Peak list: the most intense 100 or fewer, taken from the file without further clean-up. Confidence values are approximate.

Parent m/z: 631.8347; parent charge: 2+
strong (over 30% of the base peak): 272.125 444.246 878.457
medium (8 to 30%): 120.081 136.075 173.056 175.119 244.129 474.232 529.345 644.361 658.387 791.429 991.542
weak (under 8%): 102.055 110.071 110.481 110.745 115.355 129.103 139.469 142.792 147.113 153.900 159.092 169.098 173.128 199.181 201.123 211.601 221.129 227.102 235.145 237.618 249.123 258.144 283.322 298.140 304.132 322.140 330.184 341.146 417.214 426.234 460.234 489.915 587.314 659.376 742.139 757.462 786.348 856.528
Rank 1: DGVISFSIPAEK (prob. 0.99)
Monoisotopic mass: 1261.6554 Da | Precursor error: -0.5 ppm | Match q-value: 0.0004 | Neutral mass: 1261.655 Da | Stretches of unproven order: D1-G2, S7-I8, P9-E11
Fragment assignments: 444.246 is y4, 272.125 is b3, 878.457 is y8, 991.542 is y9, 244.129 is a3, 120.081 is imm F, 791.429 is y7, 644.361 is y6, 173.056 is b2, 298.140 is internal-PAE, 102.055 is imm E, 201.123 is internal-IS, 304.132 is internal-SFS-H2O, 173.128 is internal-IS-CO, 426.234 is y4-H2O, 129.103 is y1-H2O, 258.144 is y2-H2O, 322.140 is internal-SFS, 169.098 is internal-PA, 147.113 is y1

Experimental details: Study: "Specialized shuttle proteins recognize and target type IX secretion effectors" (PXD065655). Species sampled: Flavobacterium johnsoniae. Recorded for this sample: strain: CJ1827 (streptomycin-resistant derivative of ATCC 17061); material: cell lysate; medium: Casitone Yeast Extract (CYE); extract: anti-GFP co-immunoprecipitation after DSSO cross-linking. The protein sample was treated with trypsin for digestion. Analysis was carried out on Q Exactive Plus. The software merged each recognised isotope cluster into one peak at charge 1.